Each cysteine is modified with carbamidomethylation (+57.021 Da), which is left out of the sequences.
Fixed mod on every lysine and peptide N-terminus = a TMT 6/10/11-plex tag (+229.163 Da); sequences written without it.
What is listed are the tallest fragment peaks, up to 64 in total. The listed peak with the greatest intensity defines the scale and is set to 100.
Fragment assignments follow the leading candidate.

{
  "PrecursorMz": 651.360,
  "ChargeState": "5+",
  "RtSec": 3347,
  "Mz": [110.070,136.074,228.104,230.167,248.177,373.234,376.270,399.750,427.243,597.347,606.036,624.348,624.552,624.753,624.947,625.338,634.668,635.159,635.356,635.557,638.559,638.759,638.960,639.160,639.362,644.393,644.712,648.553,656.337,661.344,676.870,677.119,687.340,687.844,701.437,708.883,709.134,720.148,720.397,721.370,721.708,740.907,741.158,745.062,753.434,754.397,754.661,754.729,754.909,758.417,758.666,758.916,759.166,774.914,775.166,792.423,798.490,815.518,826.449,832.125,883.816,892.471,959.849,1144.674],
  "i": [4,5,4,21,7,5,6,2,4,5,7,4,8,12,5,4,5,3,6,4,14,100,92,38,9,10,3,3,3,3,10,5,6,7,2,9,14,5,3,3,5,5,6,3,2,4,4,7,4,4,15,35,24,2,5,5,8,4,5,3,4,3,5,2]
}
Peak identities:
376.270	y1
815.518	y5
644.393	y9²⁺
606.036	y12³⁺
883.816	y20³⁺
661.344	b4
701.437	y4-NH3
798.490	y5-NH3
399.750	y5-NH3²⁺
427.243	b2-CH4SO
597.347	b4-CH4SO
753.434	b6-CH4SO
638.559	precursor-CH4SO⁵⁺
136.074	immonium Y
230.167	cleaved tag
Call: M[Oxidation]NLGVGAYRDDNGKPYVLPSVRK
ID confidence: 60%
Other possibilities: something unlisted 40%
Measured neutral mass: 3251.764 Da

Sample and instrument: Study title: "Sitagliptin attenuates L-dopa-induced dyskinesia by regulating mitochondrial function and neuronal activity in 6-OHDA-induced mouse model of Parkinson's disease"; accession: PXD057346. Sampled organism(s): Mus musculus. Experimental condition: run type: fraction series; material: striatum; mixed conditions: vehicle + L-dopa and sitagliptin + L-dopa; fraction: fraction 07. Proteins were proteolysed with trypsin. Note that the data were acquired on Orbitrap Exploris 240 with HCD fragmentation.